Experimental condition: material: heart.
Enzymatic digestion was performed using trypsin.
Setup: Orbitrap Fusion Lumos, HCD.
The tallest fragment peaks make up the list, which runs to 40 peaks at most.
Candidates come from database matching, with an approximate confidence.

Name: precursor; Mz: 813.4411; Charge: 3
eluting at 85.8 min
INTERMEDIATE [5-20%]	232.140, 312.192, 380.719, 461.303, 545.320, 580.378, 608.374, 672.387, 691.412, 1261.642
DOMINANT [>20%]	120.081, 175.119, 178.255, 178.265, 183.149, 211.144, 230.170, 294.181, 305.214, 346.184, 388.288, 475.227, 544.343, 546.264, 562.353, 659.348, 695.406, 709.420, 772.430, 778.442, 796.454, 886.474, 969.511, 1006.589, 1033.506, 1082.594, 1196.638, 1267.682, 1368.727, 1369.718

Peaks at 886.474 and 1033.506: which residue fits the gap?
The match is methionine (M) with oxidation: gap 147.032, residue mass 147.035.

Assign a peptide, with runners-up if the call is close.
EK(tmtpro)FSPLTANLM(ox)NLLAENGR
Assignment confidence: 99%

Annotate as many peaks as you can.
y5 = 546.264, b2 = 562.353, b4 = 796.454, y6 = 659.348, y8 = 886.474, y9-CH4SO = 969.511, F immonium = 120.081, y3 = 346.184, b4-H2O = 778.442, internal-PL-CO = 183.149, y4 = 475.227, y11-CH4SO = 1196.638, internal-PLT-H2O = 294.181, b3 = 709.420, y10-CH4SO = 1082.594, y9 = 1033.506, y7 = 772.430, internal-PL = 211.144, intact tag = 305.214, y1 = 175.119, b2-H2O = 544.343, y12-CH4SO = 1267.682, b6 = 1006.589, y13-CH4SO = 1368.727, y2 = 232.140, internal-PLT = 312.192, internal-K(tmtpro)F = 580.378, b3-H2O = 691.412, b2-NH3 = 545.320

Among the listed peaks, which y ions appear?
y1, y2, y3, y4, y5, y6, y7, y8 and y9.

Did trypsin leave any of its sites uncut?
1 altogether: after K2.

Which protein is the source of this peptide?
ATP synthase peripheral stalk subunit OSCP, mitochondrial (Atp5po, Q9DB20), residues 99 to 117.

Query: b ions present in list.
b2, b3, b4 and b6.